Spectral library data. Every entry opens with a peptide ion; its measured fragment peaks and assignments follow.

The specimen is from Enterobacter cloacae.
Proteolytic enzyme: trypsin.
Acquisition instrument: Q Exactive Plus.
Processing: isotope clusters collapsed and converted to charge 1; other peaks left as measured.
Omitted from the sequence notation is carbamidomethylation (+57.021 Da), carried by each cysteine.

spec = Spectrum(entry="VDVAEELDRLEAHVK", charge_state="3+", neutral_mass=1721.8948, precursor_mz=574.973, moz=[120.081,129.103,130.087,136.076,143.118,147.113,157.061,169.098,169.134,171.113,175.119,187.108,187.144,199.181,201.088,201.124,215.103,218.151,237.135,239.114,246.182,256.203,286.141,314.172,383.241,454.280,701.422,721.369,767.390,850.552,852.507,864.490,913.504,956.470,1027.506,1055.542,1065.537,1080.618,1093.529,1126.575,1136.574,1164.574,1170.563,1192.605,1209.663,1235.642,1241.604,1263.637,1320.696,1331.690,1338.705,1350.668,1362.703,1378.664,1391.744,1409.742,1449.745,1459.738,1477.740,1490.800,1508.810,1572.824,1605.827,1623.836], h=[0.062,0.171,0.055,0.064,0.201,0.123,0.031,0.145,0.036,0.042,0.047,0.287,0.030,0.034,0.037,0.031,0.379,0.043,0.032,0.039,0.155,0.059,0.039,0.087,0.068,0.106,0.032,0.031,0.044,0.050,0.111,0.033,0.080,0.113,0.164,0.070,0.051,0.093,0.115,0.190,0.198,0.330,0.077,0.068,0.194,0.204,0.200,0.384,0.081,0.031,0.440,0.127,0.075,0.173,0.055,1.000,0.030,0.030,0.074,0.046,0.775,0.044,0.097,0.874], annotation=["","y1-H2O+","y1-NH3+","","internal VA-CO","y1+","","","","internal VA","","a2+","","","internal AE","","b2+","","internal HV","","y2+","","internal DVA","b3+","y3+","y4+","","","","","y7+","","","","b9+","","","y9+","","","","","","","y10+","","","","y11-H2O+","","y11+","","","","y12-H2O+","y12+","a13+","","b13+","y13-H2O+","y13+","","y14-H2O+","y14+"])
Match confidence: very high, 99%

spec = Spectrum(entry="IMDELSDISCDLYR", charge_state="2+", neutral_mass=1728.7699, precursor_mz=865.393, moz=[120.081,127.087,129.103,136.076,147.113,169.134,173.129,175.119,183.113,197.129,201.124,215.140,217.082,217.138,243.134,245.077,245.132,247.075,298.140,312.157,329.121,330.167,338.181,340.149,358.162,360.160,362.147,376.118,385.256,392.217,428.185,429.235,445.196,451.268,461.207,471.248,489.202,520.271,557.267,566.296,574.294,589.276,602.287,619.344,726.325,748.380,804.336,813.357,926.442,933.465,977.441,1041.468,1090.533,1110.494,1128.501,1194.566,1204.652,1241.587,1243.580,1301.642,1352.623,1370.630,1485.656,1616.690], h=[0.033,0.044,0.028,0.079,0.029,0.226,0.030,0.117,0.020,0.024,0.062,0.024,0.022,0.311,0.039,0.145,0.096,0.066,0.021,0.024,0.021,0.035,0.047,0.024,0.151,0.170,0.028,0.149,0.045,0.021,0.028,0.026,0.022,0.121,0.076,0.020,0.189,0.020,0.024,0.052,0.051,0.019,0.029,0.019,0.120,0.044,0.029,0.494,0.347,0.031,0.024,0.317,0.023,0.049,1.000,0.021,0.057,0.287,0.045,0.190,0.037,0.143,0.486,0.053], annotation=["","","","Y immonium","","","internal LS-CO","y1+","internal LS-H2O","","internal LS","internal EL-CO","internal DE-CO","a2+","internal EL","internal DE","b2+","internal MD","","internal ELS-H2O","","internal ELS","y2+","internal DEL-H2O","internal DEL","b3+","","internal MDE","","","","internal LSDI","internal DELS","y3+","a4+","","b4+","","","y4+","a5+","","b5+","","y5+","","","y6+","y7+","","","y8+","","y9-H2O+","y9+","","","y10+","","","y11-H2O+","y11+","y12+","y13+"])
Match confidence: very high, 99%